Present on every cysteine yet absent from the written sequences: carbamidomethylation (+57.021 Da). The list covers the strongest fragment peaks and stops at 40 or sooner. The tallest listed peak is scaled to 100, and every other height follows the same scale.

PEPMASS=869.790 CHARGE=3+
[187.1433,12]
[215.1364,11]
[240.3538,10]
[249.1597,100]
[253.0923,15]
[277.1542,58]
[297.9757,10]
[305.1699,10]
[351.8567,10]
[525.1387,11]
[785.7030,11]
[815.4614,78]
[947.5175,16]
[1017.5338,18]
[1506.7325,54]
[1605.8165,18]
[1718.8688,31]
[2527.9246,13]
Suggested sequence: YLISANNILVSCLEAMPNLDTKK (0.90)
Formula: C114H191N29O36S2; Calculated mass: 2606.3448 Da; Intensity explained: 74%; Bond coverage: 6 of 22; Protein: Ppx/GppA phosphatase family protein (SAMN05444388_10119, A0A1M5FMY7); Protein positions: 315-337; Organism: Flavobacterium johnsoniae; Order not fixed by the main ion series: Y1-L2, I3-I8, S11-E14, A15-M16, P17-K23
Fragment ions:
- a2, 249.1597
- y7, 815.4614
- b2, 277.1542
- y13, 1506.7325
- y15, 1718.8688
- y14, 1605.8165
- y9, 1017.5338

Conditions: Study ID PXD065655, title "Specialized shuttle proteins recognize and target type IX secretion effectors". organism=Flavobacterium johnsoniae. For digestion, trypsin was used. Recorded on Q Exactive Plus. Note that fragments of known charge are reported as if singly charged.